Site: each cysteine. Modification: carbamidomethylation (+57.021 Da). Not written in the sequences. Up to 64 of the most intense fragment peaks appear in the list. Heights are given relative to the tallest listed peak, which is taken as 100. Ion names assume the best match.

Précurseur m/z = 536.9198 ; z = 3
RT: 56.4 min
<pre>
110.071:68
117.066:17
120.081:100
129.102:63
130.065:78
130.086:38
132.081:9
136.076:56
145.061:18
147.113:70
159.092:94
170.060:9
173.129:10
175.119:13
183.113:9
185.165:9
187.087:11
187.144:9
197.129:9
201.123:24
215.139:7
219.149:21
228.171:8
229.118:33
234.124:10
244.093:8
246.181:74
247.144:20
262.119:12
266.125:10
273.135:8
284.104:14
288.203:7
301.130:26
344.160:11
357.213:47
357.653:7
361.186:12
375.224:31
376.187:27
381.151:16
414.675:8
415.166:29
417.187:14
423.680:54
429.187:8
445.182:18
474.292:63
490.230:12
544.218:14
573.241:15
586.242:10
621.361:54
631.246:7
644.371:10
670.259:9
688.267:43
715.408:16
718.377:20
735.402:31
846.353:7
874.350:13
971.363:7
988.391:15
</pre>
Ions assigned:
mz,ion
147.11,y1 +K
246.18,y2 +V
375.22,y3 +E
474.29,y4 +V
621.36,y5 +F
735.40,y6 +N
145.06,b2 +GS
445.18,b4 +YH
573.24,b5 +Q
688.27,b6 +D
874.35,b7 +W
988.39,b8 +N
129.10,y1-18
130.09,y1-17
228.17,y2-18
357.21,y3-18
718.38,y6-17
670.26,b6-18
971.36,b8-17
117.07,a2
417.19,a4
846.35,a7
201.12,internal-VE-28
219.15,internal-FV-28
229.12,internal-VE
234.12,internal-NF-28
244.09,internal-QD
247.14,internal-FV
262.12,internal-NF
266.13,internal-HQ
273.14,internal-YH-28
301.13,internal-YH
361.19,internal-NFV
376.19,internal-FVE
381.15,internal-HQD
429.19,internal-YHQ
490.23,internal-NFVE
544.22,internal-YHQD
110.07,immonium H
120.08,immonium F
136.08,immonium Y
159.09,immonium W
Peptide candidates: {"GSYHQDWNFVEVK": "99%"}
Precursor mass error: +0.4 ppm
Bonds covered: 10 of 12
Measured neutral mass: 1607.738 Da
Order taken from the database: G1-S2, Y3-H4

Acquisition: Proteolysis was carried out with trypsin. Tandem mass spectra were obtained on Orbitrap Exploris 480 by means of HCD fragmentation.